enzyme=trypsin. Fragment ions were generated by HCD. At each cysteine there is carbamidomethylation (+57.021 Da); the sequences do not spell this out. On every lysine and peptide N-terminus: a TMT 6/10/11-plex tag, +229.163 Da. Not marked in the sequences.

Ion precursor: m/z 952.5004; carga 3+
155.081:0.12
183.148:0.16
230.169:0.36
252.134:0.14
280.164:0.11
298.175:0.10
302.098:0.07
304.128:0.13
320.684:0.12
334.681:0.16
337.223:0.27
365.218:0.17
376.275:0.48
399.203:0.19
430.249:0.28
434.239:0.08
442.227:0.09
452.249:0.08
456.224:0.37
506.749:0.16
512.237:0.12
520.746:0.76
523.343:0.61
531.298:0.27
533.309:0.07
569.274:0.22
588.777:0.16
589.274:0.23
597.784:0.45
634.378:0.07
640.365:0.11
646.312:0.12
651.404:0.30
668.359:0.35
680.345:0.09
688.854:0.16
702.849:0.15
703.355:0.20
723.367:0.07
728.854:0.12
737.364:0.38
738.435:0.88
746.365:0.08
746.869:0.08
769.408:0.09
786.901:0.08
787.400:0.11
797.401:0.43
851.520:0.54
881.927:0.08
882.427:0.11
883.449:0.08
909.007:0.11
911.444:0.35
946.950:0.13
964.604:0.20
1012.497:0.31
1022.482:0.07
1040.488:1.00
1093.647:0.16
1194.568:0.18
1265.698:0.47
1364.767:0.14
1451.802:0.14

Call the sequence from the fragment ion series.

Precursor at m/z 952.5004 and 3+, hence neutral mass 2854.479 Da.

In the y series, reading runs from the C-terminus and begins at water plus a proton (19.018):
y1 376.275: +357.257 = K(+229.16)
y2 523.343: +147.068 = F
y3 651.404: +128.061 = Q
y4 738.435: +87.031 = S
y5 851.520: +113.085 = L/I
y6 964.604: +113.084 = L/I
y7 1093.647: +129.043 = E
y9 1265.698: +172.051 = a gap that may be D + G (this step gives no order)
y10 1364.767: +99.069 = V
y11 1451.802: +87.035 = S
End of the y ladder to MH+: 1403.68 = a gap that this step does not resolve

Stepping through the b ions from the N-terminus, beginning from a proton (1.007):
b2 430.249: +429.242 = a gap that may be A + E, after taking off the terminal +229.16 (this step gives no order)
b3 531.298: +101.049 = T
b4 668.359: +137.061 = H
b5 797.401: +129.042 = E
b6 911.444: +114.043 = N
b7 1040.488: +129.044 = E
b9 1194.568: +154.080 = a gap that may be G + P (this step gives no order)

Joining the ladders at b 1194.568 and y 1451.802: 210.12 = a gap that may be L/I + P (this step gives no order)

From these steps alone: [gap 429.242]THENE[gap 154.080][gap 210.12]SV[gap 172.051]ELLSQFK. L = Leu or Ile.

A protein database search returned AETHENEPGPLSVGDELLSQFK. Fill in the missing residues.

- [+229.1629]-AE: calculated 429.243, observed 429.242
- PG: calculated 154.074, observed 154.080
- PL: calculated 210.137, observed 210.12
- GD: calculated 172.048, observed 172.051
The peptide's calculated mass is 2854.475 Da.

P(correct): 99%
Ions assigned: 155.081 internal-PG, 230.169 intact tag, 252.134 internal-PGP, 280.164 internal-PLS-H2O, 298.175 internal-PLS, 302.098 internal-GDE, 334.681 b4^2, 365.218 internal-PGPL, 376.275 y1, 399.203 b5^2, 430.249 b2, 452.249 internal-PGPLS, 456.224 b6^2, 512.237 b7-NH3^2, 520.746 b7^2, 523.343 y2, 531.298 b3, 569.274 b8^2, 588.777 b9-H2O^2, 589.274 b9-NH3^2, 597.784 b9^2, 634.378 y3-NH3, 640.365 a4, 646.312 b10^2, 651.404 y3, 668.359 b4, 702.849 b11^2, 703.355 b11^2 iso1, 737.364 b12-H2O^2, 738.435 y4, 746.365 b12^2, 746.869 b12^2 iso1, 769.408 a5, 786.901 b13-H2O^2, 787.400 b13-NH3^2, 797.401 b5, 851.520 y5, 881.927 b15^2, 882.427 b15^2 iso1, 883.449 a6, 911.444 b6, 964.604 y6, 1012.497 a7, 1022.482 b7-H2O, 1040.488 b7, 1093.647 y7, 1194.568 b9, 1265.698 y9, 1364.767 y10, 1451.802 y11